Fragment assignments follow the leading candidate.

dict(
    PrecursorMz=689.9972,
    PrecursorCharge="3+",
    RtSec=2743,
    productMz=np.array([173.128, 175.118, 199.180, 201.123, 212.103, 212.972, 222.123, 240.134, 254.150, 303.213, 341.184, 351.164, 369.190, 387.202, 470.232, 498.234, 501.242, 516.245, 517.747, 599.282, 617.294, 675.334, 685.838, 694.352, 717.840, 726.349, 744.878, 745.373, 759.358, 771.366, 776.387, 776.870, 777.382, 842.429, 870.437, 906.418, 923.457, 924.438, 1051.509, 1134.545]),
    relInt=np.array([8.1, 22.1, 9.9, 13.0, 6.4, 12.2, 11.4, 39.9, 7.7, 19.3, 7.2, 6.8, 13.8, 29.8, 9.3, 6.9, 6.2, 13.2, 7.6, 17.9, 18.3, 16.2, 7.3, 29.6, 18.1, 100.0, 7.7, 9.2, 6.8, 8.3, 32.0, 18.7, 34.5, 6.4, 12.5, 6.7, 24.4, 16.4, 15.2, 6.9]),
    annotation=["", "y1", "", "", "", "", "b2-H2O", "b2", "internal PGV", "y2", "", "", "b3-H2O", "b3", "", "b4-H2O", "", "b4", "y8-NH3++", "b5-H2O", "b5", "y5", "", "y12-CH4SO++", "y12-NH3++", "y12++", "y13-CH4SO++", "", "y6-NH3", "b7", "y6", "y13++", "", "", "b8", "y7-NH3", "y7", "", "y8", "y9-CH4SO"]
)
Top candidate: [-17.0265]-QKFETPGVM[+15.9949]QFTNEEKR - 99%
Formula: C90H138N24O30S
Monoisotopic mass: 2066.9731 Da
Matched intensity: 77%
Cleavages seen: 12 of 16
Observed mass: 2066.970 Da

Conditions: The biological material was derived from Bos taurus. The study asks why Holstein dairy cows with high milk urea concentrations have lower renal clearance of urea, uric acid and creatinine. It compares renal clearance and the kidney cortex and medulla proteome of 9 high-milk-urea cows with 9 low-milk-urea cows kept on the same diet. Digestion enzyme: trypsin. Acquisition was done on Q Exactive HF.